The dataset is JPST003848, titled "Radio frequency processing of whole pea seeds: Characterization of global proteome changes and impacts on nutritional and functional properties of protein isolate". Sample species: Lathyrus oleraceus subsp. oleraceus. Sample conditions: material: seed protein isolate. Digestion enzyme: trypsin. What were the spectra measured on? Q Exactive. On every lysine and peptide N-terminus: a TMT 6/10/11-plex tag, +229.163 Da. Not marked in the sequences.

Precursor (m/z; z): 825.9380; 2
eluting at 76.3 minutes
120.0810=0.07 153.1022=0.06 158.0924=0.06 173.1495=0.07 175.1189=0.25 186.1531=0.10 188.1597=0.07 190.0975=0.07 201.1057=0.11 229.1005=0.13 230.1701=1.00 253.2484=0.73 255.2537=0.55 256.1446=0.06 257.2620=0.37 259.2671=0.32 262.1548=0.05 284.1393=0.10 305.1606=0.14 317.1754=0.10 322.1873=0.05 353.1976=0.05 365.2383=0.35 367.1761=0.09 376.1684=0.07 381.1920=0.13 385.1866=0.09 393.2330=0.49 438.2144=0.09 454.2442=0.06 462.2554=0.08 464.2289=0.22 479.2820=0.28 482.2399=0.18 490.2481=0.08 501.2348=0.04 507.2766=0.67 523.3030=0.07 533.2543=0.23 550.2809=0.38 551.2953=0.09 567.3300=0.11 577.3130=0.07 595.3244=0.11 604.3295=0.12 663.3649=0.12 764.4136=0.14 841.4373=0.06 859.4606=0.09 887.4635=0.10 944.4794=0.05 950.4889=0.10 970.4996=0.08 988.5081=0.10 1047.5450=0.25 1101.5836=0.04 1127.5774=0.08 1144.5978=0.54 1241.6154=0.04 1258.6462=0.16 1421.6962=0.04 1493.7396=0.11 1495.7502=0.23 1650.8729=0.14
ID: YNPPWTIPMFR
Estimated confidence: 99%
Monoisotopic mass: 1649.8591 Da; Precursor mass error: +1.4 ppm; Backbone bonds with an ion: 9 of 10; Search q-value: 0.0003; From protein: SOUL heme-binding family protein (KIW84_076631, A0A9D4VYD1); Position in protein: 208-218; Residues whose order the peaks leave open: P8-M9
Peak assignments: 120.0810 F immonium, 158.0924 y1-NH3, 175.1189 y1, 201.1057 internal-PM-CO, 229.1005 internal-PM, 230.1701 intact tag, 256.1446 internal-PW-CO, 284.1393 internal-PW, 305.1606 y2-NH3, 322.1873 y2, 365.2383 a1, 367.1761 internal-PWT-H2O, 376.1684 internal-PMF, 381.1920 internal-PPW, 385.1866 internal-PWT, 393.2330 b1, 479.2820 a2, 482.2399 internal-PPWT, 490.2481 b2-NH3, 507.2766 b2, 533.2543 y4-NH3, 550.2809 y4, 595.3244 internal-PPWTI, 604.3295 b3, 663.3649 y5, 764.4136 y6, 859.4606 a5, 887.4635 b5, 950.4889 y7, 970.4996 b6-H2O, 988.5081 b6, 1047.5450 y8, 1101.5836 b7, 1127.5774 y9-NH3, 1144.5978 y9, 1241.6154 y10-NH3, 1258.6462 y10, 1650.8729 precursor